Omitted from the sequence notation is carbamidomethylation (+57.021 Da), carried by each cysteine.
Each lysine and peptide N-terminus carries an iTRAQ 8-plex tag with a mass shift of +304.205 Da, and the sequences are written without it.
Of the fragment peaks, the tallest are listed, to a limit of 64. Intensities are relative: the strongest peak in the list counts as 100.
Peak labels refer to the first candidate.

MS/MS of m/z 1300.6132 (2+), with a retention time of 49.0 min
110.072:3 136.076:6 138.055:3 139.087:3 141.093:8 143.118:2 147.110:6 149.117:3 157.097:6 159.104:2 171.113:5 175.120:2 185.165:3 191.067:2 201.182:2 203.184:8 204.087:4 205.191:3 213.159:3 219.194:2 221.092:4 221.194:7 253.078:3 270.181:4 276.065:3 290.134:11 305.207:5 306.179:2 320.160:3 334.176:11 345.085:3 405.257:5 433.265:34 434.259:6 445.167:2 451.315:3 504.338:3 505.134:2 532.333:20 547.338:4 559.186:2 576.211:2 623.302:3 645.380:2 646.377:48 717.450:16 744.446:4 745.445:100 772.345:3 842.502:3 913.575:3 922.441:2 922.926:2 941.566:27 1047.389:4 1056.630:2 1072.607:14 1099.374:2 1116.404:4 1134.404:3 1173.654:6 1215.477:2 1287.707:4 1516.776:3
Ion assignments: y2 (191.067) | y3 (290.134) | y6 (623.302) | b1 (433.265) | b2 (532.333) | b3 (646.377) | b4 (745.445) | b5 (842.502) | b6 (941.566) | b7 (1072.607) | b8 (1173.654) | b9 (1287.707) | b11 (1516.776) | a2 (504.338) | a4 (717.450) | a6 (913.575) | internal GI-CO (143.118) | internal VG (157.097) | internal GI (171.113) | internal IV-CO (185.165) | internal IV (213.159) | internal YG (221.092) | internal GIV (270.181) | internal DC (276.065) | internal VYG (320.160) | internal YGI (334.176) | internal TNND (445.167) | internal NDCD (505.134) | imm(Y) (136.076)
First choice: QVNVPVMTNNDCDSVYGIVGD
ID confidence: 0.99
Modifications: only the fixed ones
Elemental formula: C102[13C]7H174N29[15N]O39S2
Calculated mass: 2599.2201 Da
Error: -3.2 ppm
Share of listed intensity explained: 74%
Cleavages seen: 13 of 20
Neutral mass: 2599.212 Da
Cleavage: one end was not made by the enzyme
Order not shown by the fragments: N10-D11, C12-V15, Y16-I18, G20-D21

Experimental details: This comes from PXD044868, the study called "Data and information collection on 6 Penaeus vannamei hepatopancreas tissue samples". In terms of species, the sample is from Penaeus vannamei. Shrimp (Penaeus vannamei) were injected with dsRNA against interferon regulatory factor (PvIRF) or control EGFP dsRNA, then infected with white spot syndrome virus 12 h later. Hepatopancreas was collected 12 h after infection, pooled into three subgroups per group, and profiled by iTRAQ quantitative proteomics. Digestion protease: trypsin. Instrument of acquisition: Q Exactive HF.